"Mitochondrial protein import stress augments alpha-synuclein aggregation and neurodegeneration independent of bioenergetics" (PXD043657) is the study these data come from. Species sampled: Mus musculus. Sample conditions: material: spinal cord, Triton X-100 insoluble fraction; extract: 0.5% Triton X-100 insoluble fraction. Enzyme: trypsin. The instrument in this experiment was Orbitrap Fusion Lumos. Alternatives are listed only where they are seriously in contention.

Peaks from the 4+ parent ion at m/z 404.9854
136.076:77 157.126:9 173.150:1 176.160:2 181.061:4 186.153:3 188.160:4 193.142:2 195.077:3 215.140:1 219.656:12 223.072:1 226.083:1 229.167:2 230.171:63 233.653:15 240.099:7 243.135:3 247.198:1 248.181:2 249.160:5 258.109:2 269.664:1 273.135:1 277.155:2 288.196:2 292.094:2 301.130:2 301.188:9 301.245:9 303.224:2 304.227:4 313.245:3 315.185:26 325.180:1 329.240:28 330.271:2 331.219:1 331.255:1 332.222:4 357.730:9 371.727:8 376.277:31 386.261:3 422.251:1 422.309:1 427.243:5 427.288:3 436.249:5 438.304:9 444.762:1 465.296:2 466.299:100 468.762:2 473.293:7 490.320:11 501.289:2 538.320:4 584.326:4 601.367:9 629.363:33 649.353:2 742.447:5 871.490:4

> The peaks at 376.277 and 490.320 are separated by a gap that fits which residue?
For a gap of 114.043, the match is asparagine (N), with residue mass 114.043.

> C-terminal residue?
Lysine (K).

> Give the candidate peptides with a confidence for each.
(tmt)-VHYLEQQNK(tmt) [0.99]

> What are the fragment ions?
| m/z | ion |
|---|---|
| 466.299 | b2 |
| 136.076 | immonium Y |
| 230.171 | cleaved tag |
| 629.363 | b3 |
| 376.277 | y1 |
| 329.240 | b1 |
| 315.185 | b3++ |
| 233.653 | b2++ |
| 490.320 | y2 |
| 301.245 | a1 |
| 438.304 | a2 |
| 601.367 | a3 |
| 371.727 | b4++ |
| 473.293 | y2-NH3 |
| 240.099 | internal-EQ-H2O |
| 436.249 | b5++ |
| 742.447 | b4 |
| 427.243 | b5-H2O++ |
| 249.160 | internal-YL-CO |
| 871.490 | b5 |
| 243.135 | internal-LE |
| 277.155 | internal-YL |
| 258.109 | internal-EQ |
| 301.130 | internal-HY |
| 215.140 | internal-LE-CO |
| 273.135 | internal-HY-CO |

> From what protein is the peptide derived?
Neurofilament medium polypeptide (Nefm, P08553), residues 117 to 125.

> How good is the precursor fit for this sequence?
By calculation the m/z is 404.9845, which means an error of +2.3 ppm.

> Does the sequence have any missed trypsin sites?
Count: 0.

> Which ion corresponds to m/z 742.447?
For m/z 742.447, the assignment is b4: the first 4 residues (VHYL), charge 1+.